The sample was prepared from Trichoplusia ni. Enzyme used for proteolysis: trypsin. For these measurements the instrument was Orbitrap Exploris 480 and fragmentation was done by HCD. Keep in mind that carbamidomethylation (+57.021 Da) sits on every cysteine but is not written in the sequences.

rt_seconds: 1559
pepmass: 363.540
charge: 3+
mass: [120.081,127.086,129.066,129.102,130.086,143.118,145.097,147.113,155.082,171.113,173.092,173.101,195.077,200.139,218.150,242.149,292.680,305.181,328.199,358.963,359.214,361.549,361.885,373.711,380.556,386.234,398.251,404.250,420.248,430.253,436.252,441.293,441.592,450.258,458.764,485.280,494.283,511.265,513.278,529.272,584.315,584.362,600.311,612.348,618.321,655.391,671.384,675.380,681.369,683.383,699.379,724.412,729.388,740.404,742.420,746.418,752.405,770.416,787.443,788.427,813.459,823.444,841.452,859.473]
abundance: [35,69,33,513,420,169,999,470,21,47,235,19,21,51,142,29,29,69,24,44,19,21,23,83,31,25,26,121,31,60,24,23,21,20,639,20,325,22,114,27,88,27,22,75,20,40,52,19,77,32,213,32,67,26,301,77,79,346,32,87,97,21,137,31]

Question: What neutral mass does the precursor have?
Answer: 1087.598 Da, i.e. (m/z − 1.00728) × 3.

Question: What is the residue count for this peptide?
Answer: Length: 11 residues.

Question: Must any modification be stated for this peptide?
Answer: None.

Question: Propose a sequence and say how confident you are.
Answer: TAGLARDVSAK (99%)

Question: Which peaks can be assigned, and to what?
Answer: 129.07 int AG, 129.10 y1-H2O, 130.09 y1-NH3, 143.12 int GL-CO, 145.10 a2, 147.11 y1, 155.08 b2-H2O, 171.11 int GL, 173.09 b2, 200.14 y2-H2O, 218.15 y2, 242.15 int AGL, 305.18 y3, 373.71 y7++, 398.25 int GLAR, 404.25 y4, 430.25 y8++, 458.76 y9++, 485.28 y10-H2O++, 494.28 y10++, 675.38 y6, 729.39 y7-NH3, 746.42 y7

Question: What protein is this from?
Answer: Conserved oligomeric Golgi complex subunit 4 (LOC113501375, A0A7E5WCD6), residues 77 to 87.

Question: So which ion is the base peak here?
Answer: Ion: a2. m/z: 145.097. Corresponds to the first 2 residues (TA), charge 1+, minus CO.